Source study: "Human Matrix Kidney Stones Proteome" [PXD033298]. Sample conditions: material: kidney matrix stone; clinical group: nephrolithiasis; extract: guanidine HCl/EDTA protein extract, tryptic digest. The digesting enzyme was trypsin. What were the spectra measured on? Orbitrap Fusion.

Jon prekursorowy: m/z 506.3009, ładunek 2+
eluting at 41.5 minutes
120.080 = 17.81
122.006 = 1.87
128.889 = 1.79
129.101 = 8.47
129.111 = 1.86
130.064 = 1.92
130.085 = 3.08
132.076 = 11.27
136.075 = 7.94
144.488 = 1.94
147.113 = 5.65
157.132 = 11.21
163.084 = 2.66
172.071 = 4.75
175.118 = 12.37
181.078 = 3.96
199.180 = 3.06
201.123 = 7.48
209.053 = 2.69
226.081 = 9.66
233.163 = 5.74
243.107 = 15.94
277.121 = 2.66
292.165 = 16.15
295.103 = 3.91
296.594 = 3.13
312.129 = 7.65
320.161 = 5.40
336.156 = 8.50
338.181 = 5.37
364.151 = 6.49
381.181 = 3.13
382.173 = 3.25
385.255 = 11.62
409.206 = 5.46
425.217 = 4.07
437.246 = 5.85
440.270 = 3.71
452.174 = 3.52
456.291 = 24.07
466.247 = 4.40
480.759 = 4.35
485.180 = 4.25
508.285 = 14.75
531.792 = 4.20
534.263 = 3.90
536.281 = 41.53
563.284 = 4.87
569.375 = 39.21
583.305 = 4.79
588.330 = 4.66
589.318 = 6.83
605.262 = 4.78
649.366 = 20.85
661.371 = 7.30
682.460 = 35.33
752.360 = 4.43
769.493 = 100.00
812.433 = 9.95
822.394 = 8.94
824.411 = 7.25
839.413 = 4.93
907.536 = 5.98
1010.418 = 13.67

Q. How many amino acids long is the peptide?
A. Length: 9 residues.

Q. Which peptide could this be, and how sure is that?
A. NQSLLAPLR (prob. 99%)

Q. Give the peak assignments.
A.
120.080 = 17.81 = ?
122.006 = 1.87 = ?
128.889 = 1.79 = ?
129.101 = 8.47 = ?
129.111 = 1.86 = ?
130.064 = 1.92 = ?
130.085 = 3.08 = ?
132.076 = 11.27 = ?
136.075 = 7.94 = ?
144.488 = 1.94 = ?
147.113 = 5.65 = ?
157.132 = 11.21 = ?
163.084 = 2.66 = ?
172.071 = 4.75 = ?
175.118 = 12.37 = y(1)+
181.078 = 3.96 = ?
199.180 = 3.06 = ?
201.123 = 7.48 = int. SL
209.053 = 2.69 = ?
226.081 = 9.66 = b(2)-NH3+
233.163 = 5.74 = ?
243.107 = 15.94 = b(2)+
277.121 = 2.66 = ?
292.165 = 16.15 = ?
295.103 = 3.91 = ?
296.594 = 3.13 = ?
312.129 = 7.65 = b(3)-H2O+
320.161 = 5.40 = ?
336.156 = 8.50 = ?
338.181 = 5.37 = ?
364.151 = 6.49 = ?
381.181 = 3.13 = ?
382.173 = 3.25 = ?
385.255 = 11.62 = y(3)+
409.206 = 5.46 = ?
425.217 = 4.07 = b(4)-H2O+
437.246 = 5.85 = ?
440.270 = 3.71 = y(8)-H2O++
452.174 = 3.52 = ?
456.291 = 24.07 = y(4)+
466.247 = 4.40 = ?
480.759 = 4.35 = ?
485.180 = 4.25 = ?
508.285 = 14.75 = ?
531.792 = 4.20 = ?
534.263 = 3.90 = ?
536.281 = 41.53 = ?
563.284 = 4.87 = ?
569.375 = 39.21 = y(5)+
583.305 = 4.79 = ?
588.330 = 4.66 = ?
589.318 = 6.83 = ?
605.262 = 4.78 = ?
649.366 = 20.85 = ?
661.371 = 7.30 = ?
682.460 = 35.33 = y(6)+
752.360 = 4.43 = ?
769.493 = 100.00 = y(7)+
812.433 = 9.95 = ?
822.394 = 8.94 = ?
824.411 = 7.25 = ?
839.413 = 4.93 = ?
907.536 = 5.98 = ?
1010.418 = 13.67 = ?

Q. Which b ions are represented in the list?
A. b2.

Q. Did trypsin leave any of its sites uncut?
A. Missed sites: 0.

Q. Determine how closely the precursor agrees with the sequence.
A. From the calculated m/z, 506.3009, an error of 0.0 ppm follows.

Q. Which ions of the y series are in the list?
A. y1, y3, y4, y5, y6 and y7.